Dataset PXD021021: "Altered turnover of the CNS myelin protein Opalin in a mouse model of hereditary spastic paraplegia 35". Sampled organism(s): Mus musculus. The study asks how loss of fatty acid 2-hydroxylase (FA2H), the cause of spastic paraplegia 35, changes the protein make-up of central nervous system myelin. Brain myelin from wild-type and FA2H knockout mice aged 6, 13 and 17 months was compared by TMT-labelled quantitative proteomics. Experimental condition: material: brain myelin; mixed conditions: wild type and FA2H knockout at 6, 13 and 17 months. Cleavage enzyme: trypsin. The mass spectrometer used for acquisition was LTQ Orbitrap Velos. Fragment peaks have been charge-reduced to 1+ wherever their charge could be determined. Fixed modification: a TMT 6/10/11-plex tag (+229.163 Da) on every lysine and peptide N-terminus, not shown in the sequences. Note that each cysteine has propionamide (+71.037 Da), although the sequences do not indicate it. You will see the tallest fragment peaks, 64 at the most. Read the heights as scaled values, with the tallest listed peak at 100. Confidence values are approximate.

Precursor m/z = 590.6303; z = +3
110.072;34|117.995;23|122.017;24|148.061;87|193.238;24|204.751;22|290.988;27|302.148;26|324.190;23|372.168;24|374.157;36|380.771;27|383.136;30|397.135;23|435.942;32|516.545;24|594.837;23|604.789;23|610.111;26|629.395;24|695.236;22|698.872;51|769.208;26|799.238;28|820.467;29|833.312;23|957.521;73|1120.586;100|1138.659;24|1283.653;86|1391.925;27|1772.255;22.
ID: VLGFCHYYLPEE, probability 0.99
Elemental formula: C81[13C]4H121N16[15N]O22S; Calculated monoisotopic mass: 1768.8697 Da; Error: -0.4 ppm; Share of listed intensity explained: 45%; Backbone bonds with an ion: 6 of 11; Precursor neutral mass: 1768.869 Da
Marked peaks:
  110.072 imm H
  148.061 y1
  374.157 y3
  698.872 b9^2
  820.467 b5
  957.521 b6
  1120.586 b7
  1283.653 b8